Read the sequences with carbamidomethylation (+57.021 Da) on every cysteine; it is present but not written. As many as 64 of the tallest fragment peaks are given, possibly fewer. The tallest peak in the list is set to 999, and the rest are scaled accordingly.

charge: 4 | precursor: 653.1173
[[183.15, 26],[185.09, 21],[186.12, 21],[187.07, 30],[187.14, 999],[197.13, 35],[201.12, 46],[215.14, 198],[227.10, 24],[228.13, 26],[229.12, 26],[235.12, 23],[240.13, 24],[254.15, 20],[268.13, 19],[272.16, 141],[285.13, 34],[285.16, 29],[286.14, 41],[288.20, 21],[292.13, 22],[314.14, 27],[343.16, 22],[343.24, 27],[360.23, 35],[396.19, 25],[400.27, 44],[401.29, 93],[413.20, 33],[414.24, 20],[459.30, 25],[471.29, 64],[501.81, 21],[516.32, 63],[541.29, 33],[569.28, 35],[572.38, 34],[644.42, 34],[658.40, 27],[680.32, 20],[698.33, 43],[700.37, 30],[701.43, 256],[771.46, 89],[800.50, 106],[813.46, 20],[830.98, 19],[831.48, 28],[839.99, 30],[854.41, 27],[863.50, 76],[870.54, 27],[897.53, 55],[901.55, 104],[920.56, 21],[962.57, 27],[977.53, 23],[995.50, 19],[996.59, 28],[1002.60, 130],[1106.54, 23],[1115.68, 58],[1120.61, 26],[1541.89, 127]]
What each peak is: 288.20 y(2) +LR, 401.29 y(3) +L, 516.32 y(4) +D, 644.42 y(5) +K, 701.43 y(6) +G, 800.50 y(7) +V, 901.55 y(8) +T, 1002.60 y(9) +T, 501.81 y(9)^2, 1115.68 y(10) +L, 658.40 y(12)^2 +SI, 1541.89 y(14) +PE, 771.46 y(14)^2, 839.99 y(15)^2 +H, 977.53 y(17)^2 +QF, 215.14 b(2) +TL, 272.16 b(3) +G, 830.98 y(15)-H2O^2, 831.48 y(15)-NH3^2, 197.13 b(2)-H2O, 254.15 b(3)-H2O, 187.14 a(2), 186.12 int(GK), 187.07 int(EG), 201.12 int(SI), 227.10 int(PE), 228.13 int(VQ), 229.12 int(VE), 235.12 int(HP), 285.16 int(GVQ), 314.14 int(PES), 343.16 int(GVEG), 413.20 int(QFH), 414.24 int(GKDL)
Peptide: TLGVEGVQFHPESILTTVGKDLLR
How sure: confident
Calculated monoisotopic mass: 2608.4225 Da | Precursor mass error: +6.8 ppm | Bonds covered: 15 of 23 | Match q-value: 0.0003 | Organism: Nitrospira moscoviensis | Stretches of unproven order: T1-L2, V4-V7, Q8-F9, P11-E12, S13-I14, L23-R24

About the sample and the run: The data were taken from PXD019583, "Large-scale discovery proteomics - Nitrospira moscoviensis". The sample was sourced from Nitrospira moscoviensis. Experimental condition: strain: M-1; genome: NZ_CP011801.1; material: cells; medium: NOB mineral salts medium with nitrite; setting: membrane bioreactor, steady state; extract: membrane protein fraction (DDM solubilised). Protease used: trypsin. Recorded on Q Exactive.